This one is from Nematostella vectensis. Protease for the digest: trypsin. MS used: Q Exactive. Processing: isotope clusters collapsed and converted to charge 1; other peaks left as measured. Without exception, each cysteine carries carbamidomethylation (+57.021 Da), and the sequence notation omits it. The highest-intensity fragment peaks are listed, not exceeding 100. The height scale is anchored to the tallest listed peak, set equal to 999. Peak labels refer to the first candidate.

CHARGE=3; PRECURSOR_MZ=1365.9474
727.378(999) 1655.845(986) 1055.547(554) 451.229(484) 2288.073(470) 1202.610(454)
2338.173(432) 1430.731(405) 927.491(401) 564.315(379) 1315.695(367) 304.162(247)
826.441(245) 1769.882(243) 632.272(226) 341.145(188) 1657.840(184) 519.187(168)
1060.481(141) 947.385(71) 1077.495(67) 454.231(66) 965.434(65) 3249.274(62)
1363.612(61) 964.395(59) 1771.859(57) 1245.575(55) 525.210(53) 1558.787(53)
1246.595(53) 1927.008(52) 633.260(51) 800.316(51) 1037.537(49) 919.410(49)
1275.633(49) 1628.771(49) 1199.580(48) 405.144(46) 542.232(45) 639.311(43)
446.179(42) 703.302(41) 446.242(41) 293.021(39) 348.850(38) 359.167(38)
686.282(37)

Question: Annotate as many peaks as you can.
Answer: 304.162 y2, 341.145 b3-CH4SO, 405.144 b3, 446.242 IANF internal, 451.229 y3, 454.231 PQDL internal, 519.187 b4, 564.315 y4, 632.272 b5, 639.311 b6-CH4SO, 686.282 b6-NH3, 703.302 b6, 727.378 y5, 800.316 b7-NH3, 826.441 y6, 927.491 y7, 947.385 b8-NH3, 1037.537 y8-H2O, 1055.547 y8, 1060.481 b9-NH3, 1077.495 b9, 1202.610 y9, 1245.575 b11-NH3, 1315.695 y10, 1430.731 y11, 1558.787 y12, 1655.845 y13, 1769.882 y14, 2288.073 y18

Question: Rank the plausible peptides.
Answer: M(ox)QENIANFLNACQEEPFNCNPQDLFQTVYLFER [0.99]

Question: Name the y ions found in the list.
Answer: y2, y3, y4, y5, y6, y7, y8, y9, y10, y11, y12, y13, y14 and y18.

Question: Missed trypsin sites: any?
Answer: No missed cleavages.

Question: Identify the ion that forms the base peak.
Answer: m/z 727.378 is y5: the last 5 residues (YLFER), charge 1+.

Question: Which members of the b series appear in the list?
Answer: b3, b4, b5, b6 and b9.